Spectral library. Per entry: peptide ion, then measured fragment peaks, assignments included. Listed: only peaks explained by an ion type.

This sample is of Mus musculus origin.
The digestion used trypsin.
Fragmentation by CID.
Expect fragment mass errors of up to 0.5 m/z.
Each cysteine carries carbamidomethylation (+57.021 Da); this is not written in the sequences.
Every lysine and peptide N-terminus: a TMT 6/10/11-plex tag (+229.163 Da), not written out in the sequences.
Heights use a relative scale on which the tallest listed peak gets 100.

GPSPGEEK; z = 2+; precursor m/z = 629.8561
<peaks>
259.3:9 = a1+
287.3:37 = b1+
376.4:65 = y1+
377.3:5 = y1+ isotope
384.3:2 = b2+
394.8:20 = y5++
443.3:23 = a3+
453.3:5 = b3-H2O+
471.3:70 = b3+
472.3:4 = b3+ isotope
487.1:14 = y7++
505.3:61 = y2+
506.3:8 = y2+ isotope
568.3:3 = b4+
620.9:75 = precursor-H2O++
634.3:10 = y3+
691.3:14 = y4+
754.3:56 = b6+
755.4:6 = b6+ isotope
770.4:3 = y5-H2O+
788.4:100 = y5+
789.4:17 = y5+ isotope
855.4:8 = a7+
875.4:12 = y6+
883.4:59 = b7+
884.4:8 = b7+ isotope
954.5:3 = y7-H2O+
972.6:84 = y7+
</peaks>
Confidence: high, 99%

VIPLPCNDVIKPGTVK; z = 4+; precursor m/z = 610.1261
<peaks>
365.8:10 = y5++
376.2:8 = y1+
442.3:9 = b2+
443.3:2 = b2+ isotope
475.3:3 = y2+
544.5:26 = y6++
570.0:100 = b8++
596.1:94 = y12+++
601.0:83 = y7++
619.4:21 = b9++
650.5:15 = y8++
652.4:56 = b4+
653.4:9 = b4+ isotope
675.9:15 = b10++
708.0:7 = y9++
712.4:5 = y5-H2O+
730.3:30 = y5+
765.0:10 = y10++
845.1:3 = y11++
854.3:11 = b11++
893.6:7 = y12++
909.5:2 = b6+
1138.5:2 = b8+
</peaks>
Confidence: high, 99%

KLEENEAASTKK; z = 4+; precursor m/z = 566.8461
<peaks>
294.3:10 = b1++
376.3:16 = y1+
415.4:53 = b3++
479.9:42 = b4++
496.9:30 = y5++
532.5:77 = y6++
537.0:31 = b5++
562.5:100 = precursor-H2O++++
587.4:16 = b1+
588.3:42 = y7-H2O++ or y7-NH3++
597.0:19 = y7++
601.5:62 = b6++
636.8:47 = b7++
654.1:42 = y8++
718.4:54 = y9++
782.9:11 = y10++
</peaks>
Confidence: high, 99%